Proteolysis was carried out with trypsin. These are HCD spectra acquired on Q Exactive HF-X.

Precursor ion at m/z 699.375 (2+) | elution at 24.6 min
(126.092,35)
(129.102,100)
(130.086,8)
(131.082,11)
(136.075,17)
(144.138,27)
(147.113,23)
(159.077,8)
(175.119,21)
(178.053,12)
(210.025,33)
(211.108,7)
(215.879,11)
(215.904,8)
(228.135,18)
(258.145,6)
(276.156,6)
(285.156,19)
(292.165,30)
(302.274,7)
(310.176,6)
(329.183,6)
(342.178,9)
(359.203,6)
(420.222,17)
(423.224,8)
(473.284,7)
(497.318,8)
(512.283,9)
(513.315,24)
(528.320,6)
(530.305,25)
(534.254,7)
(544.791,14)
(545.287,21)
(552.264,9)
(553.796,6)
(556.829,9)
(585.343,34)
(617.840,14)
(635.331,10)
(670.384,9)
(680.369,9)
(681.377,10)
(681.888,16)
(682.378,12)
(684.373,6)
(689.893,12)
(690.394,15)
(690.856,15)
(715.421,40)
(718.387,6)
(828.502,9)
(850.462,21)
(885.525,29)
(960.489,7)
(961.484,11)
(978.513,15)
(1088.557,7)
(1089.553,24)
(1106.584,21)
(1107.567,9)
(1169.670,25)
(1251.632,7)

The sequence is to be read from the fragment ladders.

The precursor ion (m/z 699.375, charge 2+) has a neutral mass of 1396.735 Da.

y-ion series, C-terminus onward, starting at 19.018 (water plus a proton):
y1 147.113: +128.095 = K
y2 276.156: +129.043 = E
y3 423.224: +147.068 = F
y4 552.264: +129.040 = E
y5 680.369: +128.105 = K
y7 850.462: +170.093 = a gap that could be A + V, or G + L/I
y8 978.513: +128.051 = Q
y9 1106.584: +128.071 = Q
Subtract the last y ion from the whole peptide (MH+): 291.16 = a gap that could be K + Y

b series read N-terminus first; origin at a proton (1.007):
b2 292.165: +291.158 = a gap that could be K + Y
b3 420.222: +128.057 = Q
b? 718.387: +298.165 = residues not identified by this step
b? 1251.632: +533.245 = residues not identified by this step
Last b ion to whole peptide (MH+, less water): 128.10 = K

Partial sequence: [291.158]QQ[170.093]KEFEK.

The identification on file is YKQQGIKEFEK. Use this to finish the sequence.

- YK: calculated 291.158, observed 291.158
- GI: calculated 170.106, observed 170.093
The peptide's calculated mass is 1396.735 Da.

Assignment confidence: 0.99
Fragment annotation: {"y1": 147.113, "y2": 276.156, "y3": 423.224, "y4": 552.264, "y5": 680.369, "y7": 850.462, "y8": 978.513, "y9": 1106.584, "y9(2+)": 553.796, "y10(2+)": 617.840, "b2": 292.165, "b3": 420.222, "b6": 718.387, "b10": 1251.632, "y1-H2O": 129.102, "y1-NH3": 130.086, "y2-H2O": 258.145, "y4-H2O": 534.254, "y8-NH3": 961.484, "y9-H2O": 1088.557, "y9-NH3": 1089.553, "y9-H2O(2+)": 544.791, "y9-NH3(2+)": 545.287, "a6": 690.394, "parent-NH3(2+)": 690.856, "imm. Y": 136.075}